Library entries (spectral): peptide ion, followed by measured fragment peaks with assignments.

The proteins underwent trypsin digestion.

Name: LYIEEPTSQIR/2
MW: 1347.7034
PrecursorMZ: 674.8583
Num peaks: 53
103.115 36
110.072 67
120.081 44
129.101 360
136.075 400 Imm-Y
147.108 66
156.100 54
159.088 28
171.115 34
175.117 75 y1
181.097 13
183.150 12
185.122 17
197.129 13
199.163 70
201.116 34
203.102 12
213.110 30
215.139 71 int. IE-CO
233.129 62
235.107 13
243.134 165 int. IE
249.160 589 a2
259.094 46 int. EE
261.135 22
277.155 472 b2
288.203 17 y2
345.235 40
372.177 84 int. IEE
390.239 41 b3
399.196 30
406.197 33 int. YIE
414.202 22 int. PTSQ
416.262 21 y3
463.201 16
503.294 36 y4
519.279 31 b4
535.241 29 int. YIEE
612.302 18
667.351 17
684.372 67 y6-NH3
701.394 999 y6
813.428 59
830.436 391 y7
845.419 107
863.425 44
942.469 83
959.479 721 y8
1026.490 45
1073.565 524
1123.541 52
1123.546 57
1236.632 57
Confidence: 0.99

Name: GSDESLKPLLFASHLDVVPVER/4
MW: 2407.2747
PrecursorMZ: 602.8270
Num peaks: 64
110.072 404 Imm-H
117.066 134 a2
120.080 295 Imm-F
127.058 105
129.102 896
136.076 279
143.095 81
147.112 96
157.100 92
159.089 160
175.119 250 y1
185.113 124
187.106 195
211.144 136
223.130 72
244.108 153
265.119 115
289.114 118
293.114 154
314.100 85
402.234 207
411.217 102
429.230 214
447.239 152
457.224 456
465.246 98 int. HLDV
475.233 456
483.252 117 y4-NH3
485.213 126
492.231 289
500.283 999 y4
503.227 461
505.381 80
521.239 483
531.297 147
538.260 174
547.409 160
549.233 872
556.289 132
566.245 115
584.307 103
589.342 138
595.327 117
599.347 139 y5
643.352 170
663.209 99
673.305 85
698.423 191 y6
813.448 489 y7
816.468 310
926.529 371 y8
965.291 187
994.536 84 b19-H2O(2+)
994.540 159
1021.513 77
1063.598 101 y9
1114.536 120
1150.620 156 y10
1221.681 107
1368.765 204
1481.806 168 y13
1566.816 82
1691.944 274 y15
1710.867 259 b16
Confidence: 0.99

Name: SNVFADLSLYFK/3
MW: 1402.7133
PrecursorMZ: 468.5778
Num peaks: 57
102.055 32
115.050 81
120.081 592 Imm-F
129.101 279 y1-H2O
130.083 116
133.099 29
136.075 427 Imm-Y
141.066 47
143.091 102
147.112 352 y1
157.106 177
162.091 42
170.117 82
173.127 269
177.091 42
187.063 32
191.117 88
202.082 798 b2
212.101 26
214.118 33 int. NV
219.134 150
222.551 29
228.130 28
247.144 60 int. VF
249.160 108
256.128 126
277.155 139 y2-NH3
283.142 195 b3-H2O
285.669 44 y4(2+)
294.181 499 y2
297.253 114
301.151 394 b3
313.177 54
319.165 43
334.141 201 int. FAD
354.277 41
359.187 105
364.185 149 int. SLY
369.169 45
377.197 150
387.180 204
393.191 72
397.216 86
405.190 638
416.216 67
423.201 999
431.191 60 b4-NH3
433.216 151
448.220 85 b4
451.225 384
457.246 586 y3
519.253 67 b5
570.329 329 y4
634.283 96 b6
657.360 642 y5
805.383 125
885.470 103 y7
Confidence: 0.99

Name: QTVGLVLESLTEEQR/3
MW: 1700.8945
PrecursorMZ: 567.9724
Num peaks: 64
102.055 250 Imm-E
110.071 77
120.081 225
129.099 160
130.079 65
136.076 231
143.103 93
147.109 96
159.096 69
171.112 89 int. GL
173.129 110
175.119 130 y1
186.099 113
226.210 134
240.123 71
243.134 101 int. LE
270.183 76 int. VGL
283.144 102
285.156 129
303.177 182 y2
312.156 103 b3-NH3
339.184 74
356.188 85
369.192 158
410.239 62
412.220 118
430.227 286
432.219 142 y3
440.212 82
448.243 146
453.255 97
455.263 80
458.226 480
461.181 58
470.268 67
476.236 355
481.277 207 b5-H2O
486.217 97
494.250 86
499.287 122 b5
504.231 282
522.242 166
550.234 181
552.289 72
561.263 292 y4
580.346 260 b6-H2O
595.254 85
598.358 229 b6
662.310 999 y5
693.424 116 b7-H2O
711.438 58 b7
764.406 77
775.394 245 y6
822.455 68
824.398 98
844.418 177 y7-H2O
862.427 502 y7
882.434 77
909.504 75 b9-H2O
973.459 157 y8-H2O
991.470 261 y8
1086.539 61 y9-H2O
1116.585 78
1135.634 122
Confidence: 0.99

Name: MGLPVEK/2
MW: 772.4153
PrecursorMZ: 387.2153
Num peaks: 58
102.063 72
104.053 786 Imm-M
106.048 14
110.071 96
116.058 28
120.081 69
127.083 176
129.101 288 y1-H2O
130.079 124
136.076 40
141.084 17
147.113 180 y1
155.081 65
159.088 59
161.074 56 a2
169.133 160 int. PV-CO
171.148 49
175.119 67
183.150 23 int. LP-CO
185.165 28
189.069 300 b2
195.088 19
197.127 164 int. PV
201.124 27 int. VE-CO
211.145 18 int. LP
226.151 58
229.119 25 int. VE
236.642 54 y4(2+)
240.134 84
244.137 28
254.149 49
256.115 38
258.145 240 y2-H2O
268.166 76 int. GLP
274.142 25
276.156 351 y2
285.228 35
302.154 60 b3
326.171 256 int. PVE
339.241 21
344.179 42
367.234 30 int. GLPV
375.226 91 y3
432.244 87
438.215 31
454.268 33 y4-H2O
468.279 30
472.277 999 y4
496.278 42
585.359 105 y5
618.319 115
642.381 692 y6
652.366 49
674.370 54
703.447 37
715.376 45
725.420 65
773.492 117
Confidence: 0.99